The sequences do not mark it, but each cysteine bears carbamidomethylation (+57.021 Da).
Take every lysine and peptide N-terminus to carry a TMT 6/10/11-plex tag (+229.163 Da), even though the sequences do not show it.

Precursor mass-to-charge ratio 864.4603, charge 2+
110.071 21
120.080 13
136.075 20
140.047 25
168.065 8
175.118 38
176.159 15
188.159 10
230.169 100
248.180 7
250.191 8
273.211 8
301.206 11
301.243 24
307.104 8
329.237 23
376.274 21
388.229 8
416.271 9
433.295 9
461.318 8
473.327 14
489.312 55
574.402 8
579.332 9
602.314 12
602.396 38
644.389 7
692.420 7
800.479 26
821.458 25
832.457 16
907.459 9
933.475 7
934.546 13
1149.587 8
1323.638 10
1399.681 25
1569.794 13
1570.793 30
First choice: VSYLEIYNENVR
Confidence: firm
Modified residues: only the fixed ones | Molecular formula: C75[13C]4H123N18[15N]O24 | Matched intensity: 44% | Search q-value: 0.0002 | From protein: Kinesin-like protein (NEMVEDRAFT_v1g160820, A7RN53) | Protein positions: 144-155 | Measured neutral mass: 1726.906 Da | Order taken from the database: Y7-E9, N10-V11
Peaks accounted for:
m/z 175.118: y1 +R
m/z 388.229: y3 +NV
m/z 907.459: y7
m/z 1149.587: y9 +LE
m/z 1399.681: y11 +SY
m/z 329.237: b1 +V
m/z 416.271: b2 +S
m/z 579.332: b3 +Y
m/z 692.420: b4 +L
m/z 821.458: b5 +E
m/z 934.546: b6 +I
m/z 301.243: a1
m/z 136.075: imm. Y
m/z 230.169: intact tag

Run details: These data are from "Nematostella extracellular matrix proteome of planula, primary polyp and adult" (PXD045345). Source organism: Nematostella vectensis. The proteins were cleaved with trypsin. Instrument of acquisition: Q Exactive.